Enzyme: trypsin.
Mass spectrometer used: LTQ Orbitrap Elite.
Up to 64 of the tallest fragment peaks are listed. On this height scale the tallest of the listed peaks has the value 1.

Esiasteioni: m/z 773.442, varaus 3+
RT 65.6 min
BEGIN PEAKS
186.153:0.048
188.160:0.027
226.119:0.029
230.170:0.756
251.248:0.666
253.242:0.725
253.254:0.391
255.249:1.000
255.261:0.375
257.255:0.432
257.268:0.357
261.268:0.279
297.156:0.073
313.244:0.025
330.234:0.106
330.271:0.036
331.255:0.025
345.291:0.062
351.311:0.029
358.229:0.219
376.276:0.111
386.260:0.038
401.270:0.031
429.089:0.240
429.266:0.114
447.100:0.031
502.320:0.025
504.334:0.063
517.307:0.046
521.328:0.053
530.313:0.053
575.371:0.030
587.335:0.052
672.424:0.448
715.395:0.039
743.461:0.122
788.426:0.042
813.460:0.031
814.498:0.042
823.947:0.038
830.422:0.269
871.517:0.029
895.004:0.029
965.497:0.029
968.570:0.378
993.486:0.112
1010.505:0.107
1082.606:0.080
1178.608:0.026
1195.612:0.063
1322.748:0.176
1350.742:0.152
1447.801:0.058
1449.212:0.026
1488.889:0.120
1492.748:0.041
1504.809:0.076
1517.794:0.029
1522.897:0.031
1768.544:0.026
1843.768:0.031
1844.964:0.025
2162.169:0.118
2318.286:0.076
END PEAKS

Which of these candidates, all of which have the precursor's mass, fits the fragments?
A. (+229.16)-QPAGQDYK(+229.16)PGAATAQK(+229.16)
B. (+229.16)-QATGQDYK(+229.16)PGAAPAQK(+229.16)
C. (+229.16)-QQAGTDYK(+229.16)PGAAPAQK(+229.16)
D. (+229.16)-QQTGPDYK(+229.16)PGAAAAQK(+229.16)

Candidate B. b and y ion matches: 4 for A, 22 for B, 18 for C and 5 for D.

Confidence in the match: 99%
Fragment ions: 376.276 (y1), 504.334 (y2), 575.371 (y3), 672.424 (y4), 743.461 (y5), 814.498 (y6), 871.517 (y7), 968.570 (y8), 1488.889 (y10), 895.004 (y13++), 358.229 (b1), 429.266 (b2), 530.313 (b3), 587.335 (b4), 715.395 (b5), 830.422 (b6), 993.486 (b7), 1350.742 (b8), 1447.801 (b9), 1504.809 (b10), 788.426 (b11++), 823.947 (b12++), 330.234 (a1), 401.270 (a2), 502.320 (a3), 1322.748 (a8), 226.119 (int. PGA), 297.156 (int. PAQ), 230.170 (intact tag)